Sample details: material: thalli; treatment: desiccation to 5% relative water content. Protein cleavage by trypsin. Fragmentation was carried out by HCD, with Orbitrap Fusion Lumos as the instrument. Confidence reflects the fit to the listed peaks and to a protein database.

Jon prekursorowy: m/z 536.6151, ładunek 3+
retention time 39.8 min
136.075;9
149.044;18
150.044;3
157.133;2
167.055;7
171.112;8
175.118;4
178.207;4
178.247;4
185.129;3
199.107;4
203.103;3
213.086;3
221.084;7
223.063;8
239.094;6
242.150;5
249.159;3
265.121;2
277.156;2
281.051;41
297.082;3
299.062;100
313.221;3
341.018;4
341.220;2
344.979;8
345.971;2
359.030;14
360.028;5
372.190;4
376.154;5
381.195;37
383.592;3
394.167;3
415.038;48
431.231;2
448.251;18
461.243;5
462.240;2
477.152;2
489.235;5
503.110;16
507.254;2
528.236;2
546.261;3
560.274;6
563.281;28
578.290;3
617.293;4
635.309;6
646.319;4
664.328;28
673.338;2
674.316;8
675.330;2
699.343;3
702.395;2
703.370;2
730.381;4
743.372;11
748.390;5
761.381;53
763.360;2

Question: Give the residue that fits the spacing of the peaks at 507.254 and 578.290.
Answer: The step is 71.036; alanine (A) has residue mass 71.037 and matches it.

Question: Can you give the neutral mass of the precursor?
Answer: From (m/z − 1.00728) × 3 we get 1606.823 Da.

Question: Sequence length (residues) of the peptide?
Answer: 15 residues.

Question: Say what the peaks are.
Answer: y1 +R at 175.118; y4 +SSV at 448.251; y5 +N[Deamidated] at 563.281; y6 +T at 664.328; y7 +P at 761.381; y7^2+ at 381.195; b3 +ETY at 394.167; b4 +I at 507.254; b5 +A at 578.290; b7 +LG at 748.390; y4-NH3 at 431.231; y5-NH3 at 546.261; y6-H2O at 646.319; y7-H2O at 743.372; y7-H2O^2+ at 372.190; b2-H2O at 213.086; b3-H2O at 376.154; b4-H2O at 489.235; b5-H2O at 560.274; b7-H2O at 730.381; a2 at 203.103; int ALG at 242.150; int ALGV at 341.220; immonium Y at 136.075

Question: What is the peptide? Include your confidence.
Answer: {"ETYIALGVPTN[Deamidated]SSVR": "fairly high, 95%"}

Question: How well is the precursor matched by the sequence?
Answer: Theory gives m/z 536.6140; the error is then +2.0 ppm.